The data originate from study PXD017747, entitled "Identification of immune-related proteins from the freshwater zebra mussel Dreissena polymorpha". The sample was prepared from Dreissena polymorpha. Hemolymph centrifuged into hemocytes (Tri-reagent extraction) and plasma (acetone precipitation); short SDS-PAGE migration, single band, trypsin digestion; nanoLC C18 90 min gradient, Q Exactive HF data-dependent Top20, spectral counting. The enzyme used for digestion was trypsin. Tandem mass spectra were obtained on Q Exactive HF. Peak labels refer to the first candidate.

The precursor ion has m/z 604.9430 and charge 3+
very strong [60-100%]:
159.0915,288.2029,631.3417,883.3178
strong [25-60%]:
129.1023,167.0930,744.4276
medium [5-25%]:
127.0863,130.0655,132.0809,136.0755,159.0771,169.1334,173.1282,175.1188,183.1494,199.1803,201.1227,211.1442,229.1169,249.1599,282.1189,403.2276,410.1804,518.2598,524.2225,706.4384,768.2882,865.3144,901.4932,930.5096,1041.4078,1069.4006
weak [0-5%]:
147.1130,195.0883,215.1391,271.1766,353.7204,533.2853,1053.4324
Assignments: y(1) +R at 175.1188; y(2) +L at 288.2029; y(3) +D at 403.2276; y(4) +D at 518.2598; y(5) +I at 631.3417; y(6) +L at 744.4276; y(7) +W at 930.5096; b(2) +H(cam)S at 282.1189; b(4) +GA at 410.1804; b(5) +N at 524.2225; b(7) +ED at 768.2882; b(8) +D at 883.3178; b(9) +W at 1069.4006; y(2)-NH3 at 271.1766; b(8)-H2O at 865.3144; a(1) at 167.0930; a(9) at 1041.4078; int. ID-CO at 201.1227; int. ID at 229.1169; W immonium at 159.0915
Rank 1: H(cam)SGANEDDWLIDDLR - highly likely, 85%; else (cam)-HSGANEDDWLIDDLR - less likely, 5%
Same sequence; the site is what is uncertain.
Elemental formula: C76H113N23O29; Precursor error: -0.2 ppm; Backbone bonds with an ion: 11 of 14; Order taken from the database: H1-S2, G3-A4, E6-D7